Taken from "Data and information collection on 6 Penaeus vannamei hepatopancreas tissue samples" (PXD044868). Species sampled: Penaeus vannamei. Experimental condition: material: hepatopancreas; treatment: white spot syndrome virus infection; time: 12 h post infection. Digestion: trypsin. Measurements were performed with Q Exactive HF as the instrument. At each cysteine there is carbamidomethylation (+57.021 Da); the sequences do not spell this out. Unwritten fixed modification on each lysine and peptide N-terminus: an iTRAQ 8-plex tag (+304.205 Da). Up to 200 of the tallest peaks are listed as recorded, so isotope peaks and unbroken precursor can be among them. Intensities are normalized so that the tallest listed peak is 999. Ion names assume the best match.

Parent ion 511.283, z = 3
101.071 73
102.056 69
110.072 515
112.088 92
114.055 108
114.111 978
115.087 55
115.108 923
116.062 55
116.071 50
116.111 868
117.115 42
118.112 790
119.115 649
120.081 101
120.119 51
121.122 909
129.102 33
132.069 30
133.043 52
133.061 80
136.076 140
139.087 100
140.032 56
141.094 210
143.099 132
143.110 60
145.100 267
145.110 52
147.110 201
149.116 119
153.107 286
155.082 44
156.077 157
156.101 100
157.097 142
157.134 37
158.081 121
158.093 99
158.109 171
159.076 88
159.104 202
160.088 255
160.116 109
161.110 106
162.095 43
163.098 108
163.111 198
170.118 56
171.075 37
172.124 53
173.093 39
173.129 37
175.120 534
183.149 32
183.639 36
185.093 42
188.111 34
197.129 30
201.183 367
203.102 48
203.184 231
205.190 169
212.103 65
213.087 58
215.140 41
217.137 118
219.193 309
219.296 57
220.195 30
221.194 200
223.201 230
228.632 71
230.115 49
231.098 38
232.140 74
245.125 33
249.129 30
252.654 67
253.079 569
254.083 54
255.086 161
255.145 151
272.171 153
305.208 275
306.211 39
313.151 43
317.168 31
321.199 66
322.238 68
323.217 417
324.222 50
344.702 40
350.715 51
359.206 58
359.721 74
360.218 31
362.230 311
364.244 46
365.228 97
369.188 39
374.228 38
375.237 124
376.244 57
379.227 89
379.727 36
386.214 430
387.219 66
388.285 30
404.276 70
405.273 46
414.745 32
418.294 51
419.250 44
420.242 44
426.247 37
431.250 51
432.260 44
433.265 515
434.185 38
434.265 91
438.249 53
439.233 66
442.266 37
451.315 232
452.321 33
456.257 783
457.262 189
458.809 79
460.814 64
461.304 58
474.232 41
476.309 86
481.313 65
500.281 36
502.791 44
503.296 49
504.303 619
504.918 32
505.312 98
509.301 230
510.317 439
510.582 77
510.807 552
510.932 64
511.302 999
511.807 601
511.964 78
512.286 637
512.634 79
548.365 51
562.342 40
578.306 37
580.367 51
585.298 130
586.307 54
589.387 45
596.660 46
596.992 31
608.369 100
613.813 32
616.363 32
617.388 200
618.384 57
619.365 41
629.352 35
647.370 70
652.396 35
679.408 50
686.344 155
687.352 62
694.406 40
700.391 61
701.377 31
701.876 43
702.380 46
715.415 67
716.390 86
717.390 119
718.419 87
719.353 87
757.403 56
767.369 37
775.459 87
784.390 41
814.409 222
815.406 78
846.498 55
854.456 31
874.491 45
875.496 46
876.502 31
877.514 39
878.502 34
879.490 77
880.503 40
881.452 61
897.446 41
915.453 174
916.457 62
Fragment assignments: 175.120 [y1 +R], 272.171 [y2 +P], 359.206 [y3 +S], 456.257 [y4 +P], 228.632 [y4^2], 585.298 [y5 +E], 686.344 [y6 +T], 814.409 [y8 +GA], 915.453 [y9 +T], 433.265 [b1 +Q], 504.303 [b2 +A], 617.388 [b3 +L], 775.459 [b5 +TG], 846.498 [b6 +A], 158.093 [y1-NH3], 255.145 [y2-NH3], 438.249 [y4-H2O], 439.233 [y4-NH3], 897.446 [y9-H2O], 405.273 [a1], 476.309 [a2], 589.387 [a3], 212.103 [internal-TGA-H2O], 230.115 [internal-TGA], 101.071 [imm(Q)], 102.056 [imm(E)], 112.088 [imm(R-NH3)], 114.111 [reporter], 115.108 [reporter], 116.111 [reporter], 117.115 [reporter], 118.112 [reporter], 119.115 [reporter], 120.119 [reporter], 121.122 [reporter], 434.265 [b1+i], 457.262 [y4+i], 586.307 [y5+i], 687.352 [y6+i], 815.406 [y8+i], 916.457 [y9+i]
Best candidate: QALTGATEPSPR (secure, 99%)
Modified residues: only the fixed ones
Calculated monoisotopic mass: 1530.8309 Da
Measured neutral mass: 1530.827 Da
Cleavage: one end was not made by the enzyme
Order not shown by the fragments: none